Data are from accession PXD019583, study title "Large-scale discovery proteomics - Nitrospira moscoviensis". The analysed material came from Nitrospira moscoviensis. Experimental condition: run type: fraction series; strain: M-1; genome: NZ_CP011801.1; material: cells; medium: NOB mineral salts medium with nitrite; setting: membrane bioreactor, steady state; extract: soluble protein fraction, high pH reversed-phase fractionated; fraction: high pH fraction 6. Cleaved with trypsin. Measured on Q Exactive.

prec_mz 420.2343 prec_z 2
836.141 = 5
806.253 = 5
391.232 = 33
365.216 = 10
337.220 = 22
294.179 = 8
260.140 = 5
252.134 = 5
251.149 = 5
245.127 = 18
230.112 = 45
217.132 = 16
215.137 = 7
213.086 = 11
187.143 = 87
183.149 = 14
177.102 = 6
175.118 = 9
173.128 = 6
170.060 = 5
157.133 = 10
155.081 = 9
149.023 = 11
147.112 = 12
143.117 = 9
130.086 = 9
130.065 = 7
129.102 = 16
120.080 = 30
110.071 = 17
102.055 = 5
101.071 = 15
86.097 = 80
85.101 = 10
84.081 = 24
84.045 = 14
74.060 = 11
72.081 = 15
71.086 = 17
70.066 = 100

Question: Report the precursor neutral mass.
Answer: Evaluating 2 × (m/z − 1.00728) gives 838.454 Da.

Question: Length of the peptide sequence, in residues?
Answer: It has 7 residues.

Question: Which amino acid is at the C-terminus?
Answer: The residue is lysine (K).

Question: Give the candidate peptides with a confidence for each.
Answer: TLSFPFK
Confidence: 95%

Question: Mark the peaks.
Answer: 147.112 = y1, 294.179 = y2, 391.232 = y3, 215.137 = b2, 129.102 = y1-H2O, 130.086 = y1-NH3, 74.060 = a1, 187.143 = a2, 217.132 = internal FP-CO, 245.127 = internal FP, 70.066 = Imm-P, 84.081 = Imm-K-NH3, 86.097 = Imm-L/I, 120.080 = Imm-F